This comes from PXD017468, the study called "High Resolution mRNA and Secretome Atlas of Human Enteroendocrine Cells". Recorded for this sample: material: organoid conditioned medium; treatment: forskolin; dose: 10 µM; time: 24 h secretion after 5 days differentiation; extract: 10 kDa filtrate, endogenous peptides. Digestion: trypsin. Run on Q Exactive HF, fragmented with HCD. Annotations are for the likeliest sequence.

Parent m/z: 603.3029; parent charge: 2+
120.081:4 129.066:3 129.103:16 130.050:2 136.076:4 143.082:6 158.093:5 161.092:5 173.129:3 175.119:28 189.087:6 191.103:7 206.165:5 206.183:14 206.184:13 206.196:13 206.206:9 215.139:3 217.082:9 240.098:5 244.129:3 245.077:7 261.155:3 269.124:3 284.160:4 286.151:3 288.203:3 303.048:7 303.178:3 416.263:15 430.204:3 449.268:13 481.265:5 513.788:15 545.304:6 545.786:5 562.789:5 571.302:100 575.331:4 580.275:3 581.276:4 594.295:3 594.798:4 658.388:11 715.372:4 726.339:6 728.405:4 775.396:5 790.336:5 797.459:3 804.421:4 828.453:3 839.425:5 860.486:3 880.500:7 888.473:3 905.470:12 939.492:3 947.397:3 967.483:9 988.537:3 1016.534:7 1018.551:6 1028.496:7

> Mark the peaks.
[(158.093, "y1-NH3"), (175.119, "y1"), (217.082, "a2"), (245.077, "b2"), (286.151, "y2-NH3"), (303.178, "y2"), (416.263, "y3"), (449.268, "y7-CH4SO++"), (481.265, "y7++"), (513.788, "y8-CH4SO++"), (545.304, "y4"), (545.786, "y8++"), (571.302, "p-CH4SO++"), (594.295, "p-H2O++"), (594.798, "p-H2O++ M+1"), (658.388, "y5"), (726.339, "b6-CH4SO"), (790.336, "b6"), (797.459, "y6-NH3"), (839.425, "b7-CH4SO"), (967.483, "b8-CH4SO")]

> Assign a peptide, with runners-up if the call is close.
DEM(ox)RLELQR - near certain, 99%